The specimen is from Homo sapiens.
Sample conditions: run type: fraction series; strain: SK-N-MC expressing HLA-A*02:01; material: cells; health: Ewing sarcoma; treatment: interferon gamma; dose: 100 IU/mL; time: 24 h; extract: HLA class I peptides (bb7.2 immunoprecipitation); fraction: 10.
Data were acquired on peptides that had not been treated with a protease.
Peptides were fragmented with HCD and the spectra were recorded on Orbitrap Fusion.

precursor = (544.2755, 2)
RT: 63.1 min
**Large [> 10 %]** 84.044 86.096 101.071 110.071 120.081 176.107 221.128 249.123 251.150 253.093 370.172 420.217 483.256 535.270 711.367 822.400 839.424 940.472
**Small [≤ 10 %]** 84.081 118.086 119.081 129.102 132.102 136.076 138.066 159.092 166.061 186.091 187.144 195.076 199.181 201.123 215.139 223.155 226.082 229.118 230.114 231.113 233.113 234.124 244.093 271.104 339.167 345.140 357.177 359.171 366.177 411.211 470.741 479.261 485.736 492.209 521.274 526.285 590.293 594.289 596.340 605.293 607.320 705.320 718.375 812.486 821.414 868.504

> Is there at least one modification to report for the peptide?
Negative.

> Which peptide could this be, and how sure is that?
FTQDIIHDV (prob. 0.99)

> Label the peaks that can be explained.
120.08	Imm-F
110.07	Imm-H
370.17	y3
221.13	a2
86.10	Imm-L/I
839.42	y7
711.37	y6
535.27	p-H2O++
249.12	b2
253.09	int(HD)
483.26	y4
822.40	y7-NH3
940.47	y8
84.04	Imm-Q-NH3
101.07	Imm-Q
251.15	int(IH)
420.22	y7++
244.09	int(QD)
345.14	int(TQD)
596.34	y5
411.21	y7-H2O++
821.41	y7-H2O
357.18	int(QDI)
231.11	b2-H2O
366.18	int(IHD)
470.74	y8++
492.21	b4
605.29	b5
230.11	int(TQ)
359.17	b3-H2O
485.74	b8++
233.11	y2
201.12	int(DI-CO)
479.26	int(DIIH)
229.12	int(DI)
118.09	y1
718.38	b6
223.16	int(IH-CO)

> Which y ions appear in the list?
y1, y2, y3, y4, y5, y6, y7 and y8.

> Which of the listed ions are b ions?
b2, b4, b5, b6 and b8.

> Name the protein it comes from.
Armadillo repeat-containing X-linked protein 5 (ARMCX5, Q6P1M9), residues 343 to 351.